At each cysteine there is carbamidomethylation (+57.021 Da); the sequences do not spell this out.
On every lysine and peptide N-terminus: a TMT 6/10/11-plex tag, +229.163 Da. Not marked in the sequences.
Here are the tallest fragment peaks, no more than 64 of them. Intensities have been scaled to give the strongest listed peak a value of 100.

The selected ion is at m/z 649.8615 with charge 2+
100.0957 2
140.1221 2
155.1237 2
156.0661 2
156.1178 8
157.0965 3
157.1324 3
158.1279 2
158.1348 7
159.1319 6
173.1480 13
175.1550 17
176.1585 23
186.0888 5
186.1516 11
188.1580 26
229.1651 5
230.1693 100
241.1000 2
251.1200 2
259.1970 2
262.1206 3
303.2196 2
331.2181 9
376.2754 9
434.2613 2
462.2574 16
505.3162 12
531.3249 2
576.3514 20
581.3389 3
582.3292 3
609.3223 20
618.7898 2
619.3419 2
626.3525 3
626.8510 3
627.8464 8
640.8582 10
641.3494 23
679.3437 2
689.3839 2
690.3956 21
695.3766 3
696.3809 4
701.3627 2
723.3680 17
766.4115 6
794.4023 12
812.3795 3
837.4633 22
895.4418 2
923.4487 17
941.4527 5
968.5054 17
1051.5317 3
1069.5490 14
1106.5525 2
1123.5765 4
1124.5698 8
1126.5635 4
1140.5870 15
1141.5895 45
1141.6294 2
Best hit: TMFNAEK
Certainty: 99%
PTMs: only the fixed ones
Calculated mass: 1297.7106 Da
Error: -1.7 ppm
Matched intensity: 54%
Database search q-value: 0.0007
From protein: 40S ribosomal protein S15a (HaLaN_08309, A0A699Z021)
Position in protein: 44-50
Measured neutral mass: 1297.708 Da
Fragment ions:
100.0957 2 none
140.1221 2 none
155.1237 2 none
156.0661 2 none
156.1178 8 none
157.0965 3 none
157.1324 3 none
158.1279 2 none
158.1348 7 none
159.1319 6 none
173.1480 13 none
175.1550 17 none
176.1585 23 none
186.0888 5 none
186.1516 11 none
188.1580 26 none
229.1651 5 none
230.1693 100 whole tag
241.1000 2 none
251.1200 2 none
259.1970 2 none
262.1206 3 none
303.2196 2 a1
331.2181 9 b1
376.2754 9 y1
434.2613 2 a2
462.2574 16 b2
505.3162 12 y2
531.3249 2 none
576.3514 20 y3
581.3389 3 none
582.3292 3 none
609.3223 20 b3
618.7898 2 none
619.3419 2 none
626.3525 3 none
626.8510 3 none
627.8464 8 none
640.8582 10 prec-H2O²⁺
641.3494 23 prec-NH3²⁺
679.3437 2 none
689.3839 2 none
690.3956 21 y4
695.3766 3 a4
696.3809 4 none
701.3627 2 none
723.3680 17 b4
766.4115 6 a5
794.4023 12 b5
812.3795 3 none
837.4633 22 y5
895.4418 2 none
923.4487 17 b6
941.4527 5 none
968.5054 17 y6
1051.5317 3 none
1069.5490 14 none
1106.5525 2 none
1123.5765 4 none
1124.5698 8 none
1126.5635 4 none
1140.5870 15 none
1141.5895 45 none
1141.6294 2 none

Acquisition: Experimental condition: organism: Haematococcus pluvialis; material: extracellular vesicles from culture medium; treatment: high light (350 µmol/m2/s) and sodium acetate (45 mM) stress; extract: exosome protein extraction kit, tryptic peptides; method: TMT labelling, HPLC fractionation, LC-MS/MS. Proteins were cut into peptides with trypsin.